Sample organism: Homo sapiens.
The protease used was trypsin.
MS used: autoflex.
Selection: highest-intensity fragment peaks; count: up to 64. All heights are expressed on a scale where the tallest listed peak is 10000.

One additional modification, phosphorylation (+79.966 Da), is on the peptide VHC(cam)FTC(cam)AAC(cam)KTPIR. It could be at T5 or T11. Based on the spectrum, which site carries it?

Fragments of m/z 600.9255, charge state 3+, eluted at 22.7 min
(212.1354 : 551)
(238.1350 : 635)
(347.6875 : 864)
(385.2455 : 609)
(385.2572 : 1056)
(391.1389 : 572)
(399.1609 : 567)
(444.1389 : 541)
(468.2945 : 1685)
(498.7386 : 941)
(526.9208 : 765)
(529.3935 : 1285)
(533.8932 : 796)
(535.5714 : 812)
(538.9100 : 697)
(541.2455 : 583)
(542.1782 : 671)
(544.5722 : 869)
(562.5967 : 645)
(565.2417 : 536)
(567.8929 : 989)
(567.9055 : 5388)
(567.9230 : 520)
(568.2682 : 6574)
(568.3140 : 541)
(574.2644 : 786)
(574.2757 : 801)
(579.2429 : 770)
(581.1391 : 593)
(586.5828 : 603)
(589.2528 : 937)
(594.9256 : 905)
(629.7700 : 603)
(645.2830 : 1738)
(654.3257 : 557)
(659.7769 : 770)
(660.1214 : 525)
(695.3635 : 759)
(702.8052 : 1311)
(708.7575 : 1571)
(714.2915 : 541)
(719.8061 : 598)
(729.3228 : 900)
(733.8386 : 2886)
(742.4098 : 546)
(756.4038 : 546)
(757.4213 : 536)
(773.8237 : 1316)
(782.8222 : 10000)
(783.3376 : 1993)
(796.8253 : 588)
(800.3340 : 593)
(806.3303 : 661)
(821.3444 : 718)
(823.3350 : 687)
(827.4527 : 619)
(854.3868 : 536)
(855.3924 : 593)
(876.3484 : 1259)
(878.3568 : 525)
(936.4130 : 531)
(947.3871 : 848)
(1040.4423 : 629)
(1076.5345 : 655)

A fit to y(8) 2+ at 498.7386, b(5) at 645.2830 and b(7) at 876.3484 is obtained with T11 and not with T5. VHC(cam)FTC(cam)AAC(cam)KT(ph)PIR, modified at T11.

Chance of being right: 99%
Fragment assignments: y(5) 2+ 347.6875, y(3) 385.2572, y(4)-H3PO4 468.2945, y(8) 2+ 498.7386, y(13) 3+ 567.9055, precursor-H3PO4 3+ 568.2682, precursor-H2O 3+ 594.9256, b(5) 645.2830, b(11)-H3PO4 2+ 659.7769, y(11) 2+ 702.8052, b(11) 2+ 708.7575, y(12)-H3PO4 2+ 733.8386, y(6)-H3PO4 756.4038, y(12)-H2O 2+ 773.8237, y(12) 2+ 782.8222, y(7)-H3PO4 827.4527, y(6) 854.3868, b(7) 876.3484, b(8) 947.3871